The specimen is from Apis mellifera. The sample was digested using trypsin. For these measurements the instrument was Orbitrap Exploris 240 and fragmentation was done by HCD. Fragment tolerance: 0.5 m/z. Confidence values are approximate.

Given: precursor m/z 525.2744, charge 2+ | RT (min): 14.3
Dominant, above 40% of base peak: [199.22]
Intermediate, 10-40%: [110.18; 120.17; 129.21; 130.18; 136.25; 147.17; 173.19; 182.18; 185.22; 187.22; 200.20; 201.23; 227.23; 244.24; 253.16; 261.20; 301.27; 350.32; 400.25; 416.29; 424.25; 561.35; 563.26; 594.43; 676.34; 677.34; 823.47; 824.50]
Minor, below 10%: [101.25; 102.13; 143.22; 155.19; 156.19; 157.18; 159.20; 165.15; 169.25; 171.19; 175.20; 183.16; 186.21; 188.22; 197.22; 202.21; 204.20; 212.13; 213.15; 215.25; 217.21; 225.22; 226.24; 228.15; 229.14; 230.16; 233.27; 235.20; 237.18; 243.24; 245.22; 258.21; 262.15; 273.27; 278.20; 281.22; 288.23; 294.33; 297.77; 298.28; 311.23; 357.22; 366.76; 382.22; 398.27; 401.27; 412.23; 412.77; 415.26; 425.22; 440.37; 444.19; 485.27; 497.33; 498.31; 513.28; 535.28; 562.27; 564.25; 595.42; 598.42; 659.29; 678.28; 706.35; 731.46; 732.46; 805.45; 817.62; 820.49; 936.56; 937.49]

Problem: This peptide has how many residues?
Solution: 8 residues.

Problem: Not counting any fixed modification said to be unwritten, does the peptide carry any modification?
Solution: Negative.

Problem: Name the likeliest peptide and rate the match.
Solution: IIFDHYNK (99%)

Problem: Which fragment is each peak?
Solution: 110.18: immonium H; 120.17: immonium F; 129.21: y1-H2O+; 136.25: immonium Y; 147.17: y1+; 199.22: a2+; 227.23: b2+; 243.24: y2-H2O+; 261.20: y2+; 424.25: y3+; 425.22: y3+ isotope; 561.35: y4+; 562.27: y4+ isotope; 598.42: a5+; 659.29: y5-NH3+; 676.34: y5+; 805.45: y6-H2O+; 823.47: y6+; 824.50: y6+ isotope; 936.56: y7+; 937.49: y7+ isotope

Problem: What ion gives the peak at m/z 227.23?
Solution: m/z 227.23 is due to b2+, that is, the first 2 residues (II), charge 1+.

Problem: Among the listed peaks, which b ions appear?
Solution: b2.

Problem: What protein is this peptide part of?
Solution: RNA (guanine-9-)-methyltransferase domain-containing protein 1 (LOC100577673, A0A7M7GUJ3), residues 52 to 59.

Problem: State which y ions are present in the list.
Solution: y1, y2, y3, y4, y5, y6 and y7.